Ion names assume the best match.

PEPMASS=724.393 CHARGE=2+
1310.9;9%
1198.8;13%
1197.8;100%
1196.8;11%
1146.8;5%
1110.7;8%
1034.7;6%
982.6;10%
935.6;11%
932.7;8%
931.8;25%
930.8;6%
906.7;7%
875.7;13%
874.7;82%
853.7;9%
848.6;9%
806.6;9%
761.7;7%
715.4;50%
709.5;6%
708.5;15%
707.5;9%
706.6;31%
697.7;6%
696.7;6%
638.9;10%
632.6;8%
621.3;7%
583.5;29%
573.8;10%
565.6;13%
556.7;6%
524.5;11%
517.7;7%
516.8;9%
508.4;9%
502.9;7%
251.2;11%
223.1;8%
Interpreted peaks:
ion	m/z
y4	524.5
y7	853.7
y8	982.6
y9	1110.7
y10	1197.8
y11	1310.9
b2	251.2
b11 2+	632.6
a2	223.1
y6-H2O or b6-H2O	706.6
precursor-H2O 2+	715.4
y10 13C	1198.8
Best candidate: HISQEEAELLLR[Label:13C(6)15N(4)] (99%)
PTMs: a heavy SILAC label on R12 | Formula: C56[13C]6H104N14[15N]4O21 | Calculated monoisotopic mass: 1446.7706 Da | Explained intensity: 43% | Bond coverage: 7 of 11 | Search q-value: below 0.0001 | Protein: assimilatory sulfite reductase (NADPH) (NWMN_2518, A0A0H3KFA9) | Measured neutral mass: 1446.771 Da

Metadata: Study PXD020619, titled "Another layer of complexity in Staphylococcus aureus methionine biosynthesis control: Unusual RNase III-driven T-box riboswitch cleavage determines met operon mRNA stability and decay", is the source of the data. Taxonomy: Staphylococcus aureus subsp. aureus str. Newman. Recorded for this sample: strain: Newman; material: cells; medium: chemically defined medium without methionine; treatment: methionine addition after methionine deprivation; dose: 10 mM methionine. The digest was prepared with trypsin. Expect fragment mass errors of up to 0.5 m/z.